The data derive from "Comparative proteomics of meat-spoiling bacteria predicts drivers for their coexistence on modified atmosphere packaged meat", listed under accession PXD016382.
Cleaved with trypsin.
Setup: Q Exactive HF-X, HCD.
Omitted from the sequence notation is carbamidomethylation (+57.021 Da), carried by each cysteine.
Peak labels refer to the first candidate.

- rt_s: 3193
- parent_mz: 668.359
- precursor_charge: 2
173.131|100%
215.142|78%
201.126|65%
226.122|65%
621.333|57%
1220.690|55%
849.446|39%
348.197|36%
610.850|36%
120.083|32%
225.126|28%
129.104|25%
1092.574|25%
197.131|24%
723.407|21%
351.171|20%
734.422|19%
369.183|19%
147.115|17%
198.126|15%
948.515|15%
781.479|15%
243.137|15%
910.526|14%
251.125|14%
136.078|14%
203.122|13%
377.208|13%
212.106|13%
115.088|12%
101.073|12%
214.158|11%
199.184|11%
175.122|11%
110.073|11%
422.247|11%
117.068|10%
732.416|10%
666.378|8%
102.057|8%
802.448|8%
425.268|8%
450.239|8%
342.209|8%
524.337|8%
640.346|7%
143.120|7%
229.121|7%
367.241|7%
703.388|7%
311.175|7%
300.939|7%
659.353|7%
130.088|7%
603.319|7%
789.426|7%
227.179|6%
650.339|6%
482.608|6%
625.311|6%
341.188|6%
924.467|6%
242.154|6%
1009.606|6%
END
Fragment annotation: 102.06 -> a1; 120.08 -> immonium F; 129.10 -> y1-H2O; 130.09 -> y1-NH3; 147.12 -> y1; 215.14 -> a2; 225.13 -> b2-H2O; 243.14 -> b2; 369.18 -> b4-H2O; 377.21 -> y3; 603.32 -> y5-H2O; 621.33 -> y5; 734.42 -> y6; 849.45 -> y7; 948.52 -> y8; 1092.57 -> y10
Likeliest peptide: ELGSVDLPFTEK at M+1
Chance of being right: 90%
Elemental formula: C60H95N13O21
Calculated mass: 1333.6765 Da
Share of listed intensity explained: 34%
Observed mass: 1334.703 Da (M+1 peak)